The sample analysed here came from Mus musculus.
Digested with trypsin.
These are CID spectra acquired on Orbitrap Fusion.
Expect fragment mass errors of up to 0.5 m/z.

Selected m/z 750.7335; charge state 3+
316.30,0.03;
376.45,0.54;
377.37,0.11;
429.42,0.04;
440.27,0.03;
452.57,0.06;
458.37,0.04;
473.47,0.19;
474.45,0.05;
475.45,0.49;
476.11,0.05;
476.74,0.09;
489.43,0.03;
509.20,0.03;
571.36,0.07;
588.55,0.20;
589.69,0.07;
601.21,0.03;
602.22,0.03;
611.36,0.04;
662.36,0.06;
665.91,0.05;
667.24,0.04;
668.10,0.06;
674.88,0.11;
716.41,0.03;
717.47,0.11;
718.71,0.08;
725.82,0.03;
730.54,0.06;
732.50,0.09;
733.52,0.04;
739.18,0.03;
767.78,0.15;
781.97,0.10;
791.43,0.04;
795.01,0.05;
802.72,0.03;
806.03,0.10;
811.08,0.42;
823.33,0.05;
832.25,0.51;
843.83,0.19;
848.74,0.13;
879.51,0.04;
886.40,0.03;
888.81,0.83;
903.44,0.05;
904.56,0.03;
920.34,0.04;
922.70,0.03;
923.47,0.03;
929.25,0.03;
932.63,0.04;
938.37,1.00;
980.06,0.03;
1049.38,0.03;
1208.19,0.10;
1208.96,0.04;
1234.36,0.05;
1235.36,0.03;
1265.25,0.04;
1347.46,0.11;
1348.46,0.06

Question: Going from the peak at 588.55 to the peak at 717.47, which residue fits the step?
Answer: The residue mass of glutamate (E) is 129.04, which matches the gap of 128.92.

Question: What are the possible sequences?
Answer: VSSIFQEEEGQIWELVK[TMT6plex]
Est. probability: 0.99

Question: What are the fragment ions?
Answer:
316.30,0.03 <unknown>;
376.45,0.54 <y1>;
377.37,0.11 <y1 isotope>;
429.42,0.04 <unknown>;
440.27,0.03 <unknown>;
452.57,0.06 <unknown>;
458.37,0.04 <y2-NH3>;
473.47,0.19 <unknown>;
474.45,0.05 <unknown>;
475.45,0.49 <y2>;
476.11,0.05 <unknown>;
476.74,0.09 <unknown>;
489.43,0.03 <unknown>;
509.20,0.03 <unknown>;
571.36,0.07 <unknown>;
588.55,0.20 <y3>;
589.69,0.07 <y3 isotope>;
601.21,0.03 <unknown>;
602.22,0.03 <unknown>;
611.36,0.04 <unknown>;
662.36,0.06 <b6>;
665.91,0.05 <unknown>;
667.24,0.04 <unknown>;
668.10,0.06 <unknown>;
674.88,0.11 <unknown>;
716.41,0.03 <unknown>;
717.47,0.11 <y4>;
718.71,0.08 <unknown>;
725.82,0.03 <unknown>;
730.54,0.06 <y10^2>;
732.50,0.09 <unknown>;
733.52,0.04 <unknown>;
739.18,0.03 <unknown>;
767.78,0.15 <b13^2>;
781.97,0.10 <unknown>;
791.43,0.04 <b7>;
795.01,0.05 <y11^2>;
802.72,0.03 <unknown>;
806.03,0.10 <unknown>;
811.08,0.42 <unknown>;
823.33,0.05 <unknown>;
832.25,0.51 <b14^2>;
843.83,0.19 <unknown>;
848.74,0.13 <unknown>;
879.51,0.04 <unknown>;
886.40,0.03 <unknown>;
888.81,0.83 <b15^2>;
903.44,0.05 <unknown>;
904.56,0.03 <unknown>;
920.34,0.04 <unknown>;
922.70,0.03 <unknown>;
923.47,0.03 <unknown>;
929.25,0.03 <unknown>;
932.63,0.04 <y13^2>;
938.37,1.00 <b16^2>;
980.06,0.03 <unknown>;
1049.38,0.03 <unknown>;
1208.19,0.10 <unknown>;
1208.96,0.04 <unknown>;
1234.36,0.05 <unknown>;
1235.36,0.03 <unknown>;
1265.25,0.04 <unknown>;
1347.46,0.11 <unknown>;
1348.46,0.06 <unknown>

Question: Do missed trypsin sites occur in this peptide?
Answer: None present.